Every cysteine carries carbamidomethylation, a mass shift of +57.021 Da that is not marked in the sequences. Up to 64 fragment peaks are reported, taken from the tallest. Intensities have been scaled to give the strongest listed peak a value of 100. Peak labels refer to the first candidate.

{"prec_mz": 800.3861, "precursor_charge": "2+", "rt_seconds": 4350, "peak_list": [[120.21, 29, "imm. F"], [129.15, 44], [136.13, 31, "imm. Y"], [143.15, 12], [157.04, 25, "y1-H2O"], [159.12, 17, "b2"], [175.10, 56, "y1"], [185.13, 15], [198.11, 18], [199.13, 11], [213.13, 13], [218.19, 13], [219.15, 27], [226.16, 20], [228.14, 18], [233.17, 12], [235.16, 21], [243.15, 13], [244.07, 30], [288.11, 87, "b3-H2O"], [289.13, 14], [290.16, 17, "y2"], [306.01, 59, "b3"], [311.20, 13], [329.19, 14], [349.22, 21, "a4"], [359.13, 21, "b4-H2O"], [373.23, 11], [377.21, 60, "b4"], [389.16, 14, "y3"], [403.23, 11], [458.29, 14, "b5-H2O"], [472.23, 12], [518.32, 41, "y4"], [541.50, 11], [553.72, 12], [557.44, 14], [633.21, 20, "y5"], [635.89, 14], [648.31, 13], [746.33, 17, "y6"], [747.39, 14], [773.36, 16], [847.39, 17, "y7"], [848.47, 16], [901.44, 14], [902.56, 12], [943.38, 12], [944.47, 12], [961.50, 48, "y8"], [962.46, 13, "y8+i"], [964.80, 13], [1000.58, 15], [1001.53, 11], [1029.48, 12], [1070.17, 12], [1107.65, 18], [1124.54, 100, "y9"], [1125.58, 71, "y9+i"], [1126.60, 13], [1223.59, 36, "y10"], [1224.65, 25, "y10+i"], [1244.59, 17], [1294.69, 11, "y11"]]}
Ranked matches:
1. ASFAVYNTLDEVDR | high, 99%
Modifications: none
Elemental formula: C70H106N18O25
Precursor error: -0.0 ppm
Cleavages seen: 12 of 13
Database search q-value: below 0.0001
Organism: Mycolicibacterium smegmatis
Precursor neutral mass: 1598.758 Da
Order not fixed by the main ion series: A1-S2

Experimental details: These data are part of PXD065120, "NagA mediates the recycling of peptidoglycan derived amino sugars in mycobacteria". Species of origin: Mycolicibacterium smegmatis. The sample: material: whole cells; medium: Middlebrook 7H9; time: mid-exponential phase (OD600 0.8); genotype: nagA deletion mutant. The digestion used trypsin. The peptides were measured on Orbitrap Fusion. Fragment masses are of low resolution, good to about 0.5 m/z.